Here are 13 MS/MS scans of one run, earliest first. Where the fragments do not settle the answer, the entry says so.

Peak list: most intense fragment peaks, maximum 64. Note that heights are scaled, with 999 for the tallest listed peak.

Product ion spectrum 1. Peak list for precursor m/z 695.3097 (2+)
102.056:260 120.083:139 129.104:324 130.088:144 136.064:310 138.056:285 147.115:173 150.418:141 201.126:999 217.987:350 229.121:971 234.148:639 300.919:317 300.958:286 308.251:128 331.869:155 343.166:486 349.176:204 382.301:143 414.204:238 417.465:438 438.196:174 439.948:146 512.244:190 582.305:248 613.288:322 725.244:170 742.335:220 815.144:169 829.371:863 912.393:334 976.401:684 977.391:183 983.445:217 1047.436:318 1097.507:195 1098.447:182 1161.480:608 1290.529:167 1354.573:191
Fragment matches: 147.115 y1 | 234.148 y2 | 349.176 y3 | 512.244 y4 | 613.288 y5 | 742.335 y6 | 829.371 y7 | 976.401 y8 | 1047.436 y9 | 1161.480 y10 | 1290.529 y11 | 229.121 b2 | 343.166 b3 | 414.204 b4 | 129.104 y1-18 | 130.088 y1-17 | 983.445 y9-64 | 201.126 a2 | 102.056 imm. E
Best match: VENAM(ox)SETYDSK
ID confidence: good
Modified residues: oxidation on M5
Elemental formula: C56H88N14O25S
Precursor neutral mass: 1388.605 Da
Order not fixed by the main ion series: none

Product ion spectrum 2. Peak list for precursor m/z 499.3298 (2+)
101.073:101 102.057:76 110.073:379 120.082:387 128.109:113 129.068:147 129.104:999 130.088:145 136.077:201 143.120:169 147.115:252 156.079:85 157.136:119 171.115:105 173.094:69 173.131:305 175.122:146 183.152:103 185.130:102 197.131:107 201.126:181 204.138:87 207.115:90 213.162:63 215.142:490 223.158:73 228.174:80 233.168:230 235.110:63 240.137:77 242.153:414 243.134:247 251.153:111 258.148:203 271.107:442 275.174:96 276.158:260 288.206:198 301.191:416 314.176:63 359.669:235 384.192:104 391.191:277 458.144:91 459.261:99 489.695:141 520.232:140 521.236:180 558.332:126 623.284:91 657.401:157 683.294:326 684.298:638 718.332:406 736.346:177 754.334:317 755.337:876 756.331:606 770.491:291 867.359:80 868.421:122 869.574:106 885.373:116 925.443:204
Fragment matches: 147.115 y1 | 204.138 y2 | 301.191 y3 | 459.261 y5 | 558.332 y6 | 657.401 y7 | 770.491 y8 | 228.174 b2 | 129.104 y1-18 | 130.088 y1-17
Best match: KVIVVSAPGK
ID confidence: good
Modified residues: none
Elemental formula: C46H84N12O12
Precursor neutral mass: 996.645 Da
Order not fixed by the main ion series: K1-V2, S6-A7

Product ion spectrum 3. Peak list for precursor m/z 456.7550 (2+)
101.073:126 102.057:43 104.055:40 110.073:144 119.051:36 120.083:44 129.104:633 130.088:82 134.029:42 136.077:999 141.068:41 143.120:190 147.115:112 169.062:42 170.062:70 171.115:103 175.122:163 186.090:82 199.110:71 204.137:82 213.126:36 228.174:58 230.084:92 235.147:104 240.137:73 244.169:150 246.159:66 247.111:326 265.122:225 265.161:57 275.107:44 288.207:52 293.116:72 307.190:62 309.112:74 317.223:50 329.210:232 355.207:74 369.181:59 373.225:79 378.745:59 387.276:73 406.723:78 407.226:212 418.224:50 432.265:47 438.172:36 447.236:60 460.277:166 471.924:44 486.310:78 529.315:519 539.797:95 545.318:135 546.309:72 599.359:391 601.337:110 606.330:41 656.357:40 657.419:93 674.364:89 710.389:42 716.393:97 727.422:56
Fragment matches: 175.122 y1 | 288.207 y2 | 387.276 y3 | 599.359 y5 | 727.422 y6 | 186.090 b2 | 710.389 y6-17 | 355.207 y6-18^2 | 169.062 b2-17 | 101.073 imm. Q
Best match: ANQPDVLR
ID confidence: good
Modified residues: none
Elemental formula: C38H65N13O13
Precursor neutral mass: 911.495 Da
Order not fixed by the main ion series: A1-N2, P4-D5

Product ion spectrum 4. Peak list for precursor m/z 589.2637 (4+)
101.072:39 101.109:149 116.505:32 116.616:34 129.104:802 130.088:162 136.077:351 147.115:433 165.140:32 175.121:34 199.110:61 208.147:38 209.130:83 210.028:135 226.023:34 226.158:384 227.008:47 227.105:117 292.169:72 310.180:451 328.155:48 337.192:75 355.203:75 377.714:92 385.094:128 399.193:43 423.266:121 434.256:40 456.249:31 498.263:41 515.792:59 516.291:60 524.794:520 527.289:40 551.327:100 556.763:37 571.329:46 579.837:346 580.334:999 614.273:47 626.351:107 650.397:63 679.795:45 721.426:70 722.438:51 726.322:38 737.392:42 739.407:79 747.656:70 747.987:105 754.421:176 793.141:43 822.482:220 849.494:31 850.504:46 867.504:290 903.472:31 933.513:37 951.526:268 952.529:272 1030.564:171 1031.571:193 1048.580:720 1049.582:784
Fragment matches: 175.121 y1 | 556.763 y8^2 | 614.273 y9^2 | 679.795 y10^2 | 747.656 y19^3 | 101.072 imm. Q | 101.109 imm. K | 747.987 y19^3 isotope
Best match: IGETHDGASQMDFM(ox)EQEKER
ID confidence: good
Modified residues: oxidation on M14
Elemental formula: C95H148N28O38S2
Precursor neutral mass: 2353.026 Da
Order not fixed by the main ion series: G2-Q10, F13-E19
Probable second peptide in the scan: KPETAVQLYK, 2+, precursor 588.84. Ions: 147.115 y1 | 226.158 b2 | 310.180 y2 | 355.203 b3 | 423.266 y3 | 456.249 b4 | 527.289 b5 | 551.327 y4 | 650.397 y5 | 754.421 b7 | 822.482 y7 | 867.504 b8 | 951.526 y8 | 1030.564 b9 | 1048.580 y9

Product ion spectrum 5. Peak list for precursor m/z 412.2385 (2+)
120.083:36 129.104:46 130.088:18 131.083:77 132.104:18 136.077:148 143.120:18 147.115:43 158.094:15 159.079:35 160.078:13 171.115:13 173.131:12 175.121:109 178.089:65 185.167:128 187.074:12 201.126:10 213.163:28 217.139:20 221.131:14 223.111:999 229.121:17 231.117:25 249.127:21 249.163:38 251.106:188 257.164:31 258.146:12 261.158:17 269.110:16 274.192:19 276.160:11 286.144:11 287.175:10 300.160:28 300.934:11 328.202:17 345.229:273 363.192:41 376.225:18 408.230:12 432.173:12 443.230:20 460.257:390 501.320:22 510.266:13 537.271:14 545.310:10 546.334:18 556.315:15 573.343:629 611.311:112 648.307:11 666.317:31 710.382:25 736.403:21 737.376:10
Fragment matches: 147.115 y1 | 276.160 y2 | 363.192 y3 | 510.266 y4 | 611.311 y5 | 710.382 y6 | 213.163 b2 | 129.104 y1-18 | 130.088 y1-17 | 258.146 y2-18 | 185.167 a2 | 120.083 imm. F
Best match: LVTFSEK
ID confidence: good
Modified residues: none
Elemental formula: C38H62N8O12
Precursor neutral mass: 822.462 Da
Order not fixed by the main ion series: none

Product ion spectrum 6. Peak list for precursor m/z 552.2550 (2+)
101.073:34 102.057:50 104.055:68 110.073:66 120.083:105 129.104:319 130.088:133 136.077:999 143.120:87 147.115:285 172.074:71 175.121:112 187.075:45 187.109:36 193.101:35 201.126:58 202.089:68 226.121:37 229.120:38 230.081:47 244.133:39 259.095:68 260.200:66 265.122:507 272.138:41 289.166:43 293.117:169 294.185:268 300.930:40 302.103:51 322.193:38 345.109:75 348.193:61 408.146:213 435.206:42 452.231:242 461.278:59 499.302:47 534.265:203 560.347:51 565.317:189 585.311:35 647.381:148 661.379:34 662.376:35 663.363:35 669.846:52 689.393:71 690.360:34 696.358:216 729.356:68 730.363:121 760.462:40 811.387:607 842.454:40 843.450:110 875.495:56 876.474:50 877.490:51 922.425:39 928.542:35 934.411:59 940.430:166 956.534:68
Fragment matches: 175.121 y1 | 289.166 y2 | 452.231 y3 | 565.317 y4 | 696.358 y5 | 811.387 y6 | 940.430 y7 | 293.117 b2 | 408.146 b3 | 272.138 y2-17 | 435.206 y3-17 | 922.425 y7-18 | 265.122 a2 | 102.057 imm. E | 104.055 imm. M | 136.077 imm. Y
Best match: YEDMIYNR
ID confidence: firm
Modified residues: none
Elemental formula: C48H70N12O16S
Precursor neutral mass: 1102.495 Da
Order not fixed by the main ion series: none

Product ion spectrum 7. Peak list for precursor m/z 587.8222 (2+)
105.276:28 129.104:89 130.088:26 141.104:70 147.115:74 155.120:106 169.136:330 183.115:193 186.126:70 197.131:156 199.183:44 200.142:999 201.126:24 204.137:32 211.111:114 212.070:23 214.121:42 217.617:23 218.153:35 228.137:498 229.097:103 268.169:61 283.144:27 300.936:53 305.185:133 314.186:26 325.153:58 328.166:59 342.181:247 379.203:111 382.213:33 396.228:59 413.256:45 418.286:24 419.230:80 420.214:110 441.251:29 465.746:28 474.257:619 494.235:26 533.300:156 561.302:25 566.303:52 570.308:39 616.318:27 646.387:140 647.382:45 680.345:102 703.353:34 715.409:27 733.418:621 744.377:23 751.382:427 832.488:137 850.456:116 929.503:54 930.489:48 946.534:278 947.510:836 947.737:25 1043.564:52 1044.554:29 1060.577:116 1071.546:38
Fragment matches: 147.115 y1 | 204.137 y2 | 419.230 y4 | 566.303 y5 | 680.345 y6 | 751.382 y7 | 850.456 y8 | 947.510 y9 | 474.257 y9^2 | 228.137 b2 | 129.104 y1-18 | 130.088 y1-17 | 186.126 y2-18 | 314.186 y3-18 | 929.503 y9-18 | 465.746 y9-17^2 | 1043.564 y10-17 | 211.111 b2-17 | 200.142 a2 | 169.136 internal-PV-28 | 197.131 internal-PV | 268.169 internal-PVA | 382.213 internal-PVAN | 616.318 internal-PVANFS
Best match: NIPVANFSQGK
ID confidence: firm
Modified residues: none
Elemental formula: C52H83N15O16
Taxon: Leuconostoc gelidum
Precursor neutral mass: 1173.630 Da
Order not fixed by the main ion series: N1-I2, S8-Q9

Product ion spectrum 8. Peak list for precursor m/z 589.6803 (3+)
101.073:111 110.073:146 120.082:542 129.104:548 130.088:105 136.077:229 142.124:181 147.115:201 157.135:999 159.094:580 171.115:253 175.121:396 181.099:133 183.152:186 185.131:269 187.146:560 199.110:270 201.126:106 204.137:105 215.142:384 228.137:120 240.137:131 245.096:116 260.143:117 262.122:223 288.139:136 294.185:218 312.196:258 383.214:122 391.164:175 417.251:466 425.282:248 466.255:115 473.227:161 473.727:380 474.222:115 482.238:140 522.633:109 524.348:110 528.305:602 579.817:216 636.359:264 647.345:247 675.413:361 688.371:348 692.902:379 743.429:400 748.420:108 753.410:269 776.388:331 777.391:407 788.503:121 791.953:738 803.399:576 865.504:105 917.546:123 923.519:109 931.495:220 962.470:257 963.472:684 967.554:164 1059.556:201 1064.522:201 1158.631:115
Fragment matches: 175.121 y1 | 688.371 y6 | 803.399 y7 | 931.495 y8 | 466.255 y8^2 | 1059.556 y9 | 1158.631 y10 | 579.817 y10^2 | 636.359 y11^2 | 692.902 y12^2 | 743.429 y13^2 | 791.953 y14^2 | 528.305 y14^3 | 185.131 b2 | 157.135 a2 | 294.185 internal-IPT-18 | 312.196 internal-IPT | 425.282 internal-IPTL | 524.348 internal-PTLLV | 101.073 imm. Q
Best match: AIPTLLVQKDGEVVER
ID confidence: firm
Modified residues: none
Elemental formula: C78H135N21O25
Taxon: Leuconostoc gasicomitatum
Precursor neutral mass: 1766.019 Da
Order not fixed by the main ion series: A1-I2, G11-E15

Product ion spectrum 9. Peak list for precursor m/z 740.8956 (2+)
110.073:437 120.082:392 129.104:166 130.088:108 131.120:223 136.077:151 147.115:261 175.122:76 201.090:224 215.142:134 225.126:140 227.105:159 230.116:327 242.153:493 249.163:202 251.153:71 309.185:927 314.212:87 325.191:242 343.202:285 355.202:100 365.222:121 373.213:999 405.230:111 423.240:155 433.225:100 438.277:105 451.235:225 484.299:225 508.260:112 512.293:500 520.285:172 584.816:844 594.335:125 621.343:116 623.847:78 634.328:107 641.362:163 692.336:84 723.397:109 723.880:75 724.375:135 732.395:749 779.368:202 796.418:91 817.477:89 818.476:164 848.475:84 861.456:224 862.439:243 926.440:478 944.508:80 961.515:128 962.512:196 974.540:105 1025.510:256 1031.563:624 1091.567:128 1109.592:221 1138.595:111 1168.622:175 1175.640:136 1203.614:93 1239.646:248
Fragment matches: 147.115 y1 | 373.213 y3 | 692.336 y6 | 779.368 y7 | 926.440 y8 | 1025.510 y9 | 1138.595 y10 | 1239.646 y11 | 242.153 b2 | 343.202 b3 | 129.104 y1-18 | 130.088 y1-17 | 355.202 y3-18 | 862.439 y8-64 | 961.515 y9-64 | 1175.640 y11-64 | 225.126 b2-17 | 325.191 b3-18 | 438.277 b4-18 | 1091.567 b10-17 | 314.212 internal-TLV | 120.082 imm. F
Best match: LQTLVFSATM(ox)PEK
ID confidence: good
Modified residues: oxidation on M10
Elemental formula: C66H109N15O21S
Taxon: Leuconostoc gelidum
Precursor neutral mass: 1479.777 Da
Order not fixed by the main ion series: L1-Q2, A8-M10, P11-E12
Probable second peptide in the scan: EALHGINLNFPEK, 2+, precursor 741.40. Ions: 201.090 b2 | 451.235 b4 | 508.260 b5 | 520.285 y4 | 621.343 b6 | 634.328 y5 | 848.475 b8 | 861.456 y7 | 962.512 b9 | 974.540 y8 | 1031.563 y9 | 1109.592 b10 | 1168.622 y10

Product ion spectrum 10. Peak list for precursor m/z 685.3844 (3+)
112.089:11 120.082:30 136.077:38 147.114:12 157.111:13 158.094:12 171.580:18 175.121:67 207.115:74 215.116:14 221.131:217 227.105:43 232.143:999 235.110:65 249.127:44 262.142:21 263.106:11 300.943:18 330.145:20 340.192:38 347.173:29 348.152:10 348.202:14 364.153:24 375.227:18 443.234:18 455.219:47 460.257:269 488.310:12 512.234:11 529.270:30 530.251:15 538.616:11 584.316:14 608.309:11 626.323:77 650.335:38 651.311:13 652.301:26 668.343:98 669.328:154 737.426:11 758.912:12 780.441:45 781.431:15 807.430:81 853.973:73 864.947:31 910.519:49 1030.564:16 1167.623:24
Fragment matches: 175.121 y1 | 780.441 y14^2 | 853.973 y15^2 | 910.519 y16^2 | 235.110 b2 | 669.328 b6 | 157.111 y1-18 | 158.094 y1-17 | 207.115 a2 | 340.192 internal-PEL | 112.089 imm. R-17 | 120.082 imm. F | 136.077 imm. Y
Best match: AYLFSSLRPTPELSFAVR
ID confidence: good
Modified residues: none
Elemental formula: C96H148N24O26
Precursor neutral mass: 2053.131 Da
Order not fixed by the main ion series: A1-Y2, L7-V17

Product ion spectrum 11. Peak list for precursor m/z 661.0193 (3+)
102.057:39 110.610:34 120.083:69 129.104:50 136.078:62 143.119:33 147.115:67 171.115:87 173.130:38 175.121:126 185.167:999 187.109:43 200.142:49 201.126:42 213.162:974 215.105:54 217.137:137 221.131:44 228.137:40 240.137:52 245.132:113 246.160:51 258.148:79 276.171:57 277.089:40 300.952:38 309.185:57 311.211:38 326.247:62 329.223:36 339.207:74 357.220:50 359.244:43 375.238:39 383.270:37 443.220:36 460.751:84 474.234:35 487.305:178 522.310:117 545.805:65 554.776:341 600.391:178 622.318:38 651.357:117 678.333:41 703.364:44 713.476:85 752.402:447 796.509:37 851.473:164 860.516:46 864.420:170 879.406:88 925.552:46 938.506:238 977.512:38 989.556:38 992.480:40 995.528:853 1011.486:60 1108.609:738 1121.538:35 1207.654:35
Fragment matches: 175.121 y1 | 246.160 y2 | 359.244 y3 | 487.305 y4 | 600.391 y5 | 713.476 y6 | 860.516 y7 | 989.556 y8 | 240.137 b4^2 | 879.406 b8 | 1121.538 b10 | 796.509 y7-64 | 201.126 a2 | 102.057 imm. E
Best match: LDHLNDNGLEM(ox)LIQIAR
ID confidence: good
Modified residues: oxidation on M11
Elemental formula: C84H141N25O28S
Precursor neutral mass: 1980.036 Da
Order not fixed by the main ion series: L1-L4, N5-G8
Probable second peptide in the scan: LVIGSVTEFVTR, 2+, precursor 660.89. Ions: 213.162 b2 | 276.171 y2 | 326.247 b3 | 375.238 y3 | 383.270 b4 | 522.310 y4 | 651.357 y5 | 752.402 y6 | 851.473 y7 | 938.506 y8 | 995.528 y9 | 1108.609 y10

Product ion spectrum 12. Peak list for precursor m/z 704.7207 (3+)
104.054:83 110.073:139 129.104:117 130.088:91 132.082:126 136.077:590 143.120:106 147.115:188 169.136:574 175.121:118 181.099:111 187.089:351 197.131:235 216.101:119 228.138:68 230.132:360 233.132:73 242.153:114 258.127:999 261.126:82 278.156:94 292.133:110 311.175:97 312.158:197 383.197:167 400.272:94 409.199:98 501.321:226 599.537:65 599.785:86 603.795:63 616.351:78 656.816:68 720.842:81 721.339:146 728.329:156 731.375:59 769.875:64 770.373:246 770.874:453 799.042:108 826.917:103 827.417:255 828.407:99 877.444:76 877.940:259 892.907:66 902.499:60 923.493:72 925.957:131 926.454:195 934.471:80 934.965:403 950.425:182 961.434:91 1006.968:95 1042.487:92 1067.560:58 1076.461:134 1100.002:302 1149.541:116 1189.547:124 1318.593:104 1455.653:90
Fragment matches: 147.115 y1 | 1067.560 y9 | 292.133 b2 | 130.088 y1-17 | 902.499 y16-17^2 | 110.073 imm. H | 136.077 imm. Y
Best match: YQQQIATLVTHGLTTYFK
ID confidence: tentative
Precursor neutral mass: 2111.140 Da

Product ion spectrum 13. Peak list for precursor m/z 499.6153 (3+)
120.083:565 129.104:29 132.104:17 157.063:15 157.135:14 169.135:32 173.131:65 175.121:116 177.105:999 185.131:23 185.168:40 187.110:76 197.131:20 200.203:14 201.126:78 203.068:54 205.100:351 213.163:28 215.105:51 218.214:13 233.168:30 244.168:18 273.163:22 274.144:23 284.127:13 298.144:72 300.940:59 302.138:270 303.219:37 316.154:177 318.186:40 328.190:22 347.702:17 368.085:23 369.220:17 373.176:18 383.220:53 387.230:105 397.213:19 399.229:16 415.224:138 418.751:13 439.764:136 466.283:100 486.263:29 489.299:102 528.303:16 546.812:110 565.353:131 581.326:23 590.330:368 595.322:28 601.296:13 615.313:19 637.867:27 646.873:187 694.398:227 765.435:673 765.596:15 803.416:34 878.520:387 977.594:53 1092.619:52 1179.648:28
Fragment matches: 175.121 y1 | 303.219 y2 | 466.283 y3 | 565.353 y4 | 694.398 y5 | 347.702 y5^2 | 765.435 y6 | 383.220 y6^2 | 878.520 y7 | 439.764 y7^2 | 977.594 y8 | 489.299 y8^2 | 1092.619 y9 | 546.812 y9^2 | 1179.648 y10 | 590.330 y10^2 | 646.873 y11^2 | 205.100 b2 | 318.186 b3 | 581.326 y10-18^2 | 637.867 y11-18^2 | 177.105 a2 | 157.135 internal-IA-28 | 173.131 internal-LS-28 | 185.131 internal-IA | 185.168 internal-VI-28 | 187.110 internal-DV-28 | 201.126 internal-LS | 203.068 internal-SD | 213.163 internal-VI | 215.105 internal-DV | 284.127 internal-SDV-18 | 298.144 internal-LSD-18 | 302.138 internal-SDV | 316.154 internal-LSD | 328.190 internal-DVI | 399.229 internal-DVIA | 415.224 internal-LSDV | 120.083 imm. F
Best match: GFLSDVIAEVYKR
ID confidence: firm
Modified residues: none
Elemental formula: C69H109N17O20
Precursor neutral mass: 1495.824 Da
Order not fixed by the main ion series: G1-F2

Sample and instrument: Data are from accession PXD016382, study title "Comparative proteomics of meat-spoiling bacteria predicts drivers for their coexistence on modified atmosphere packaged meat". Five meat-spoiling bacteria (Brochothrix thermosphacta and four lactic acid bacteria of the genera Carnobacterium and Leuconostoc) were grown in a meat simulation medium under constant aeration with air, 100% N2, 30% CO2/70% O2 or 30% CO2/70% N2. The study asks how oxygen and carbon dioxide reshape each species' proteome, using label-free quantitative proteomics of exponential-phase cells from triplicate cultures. Sample conditions: material: bacterial cells; medium: meat simulation medium; time: exponential growth phase. The digest was prepared with trypsin. These are HCD spectra acquired on Q Exactive HF-X.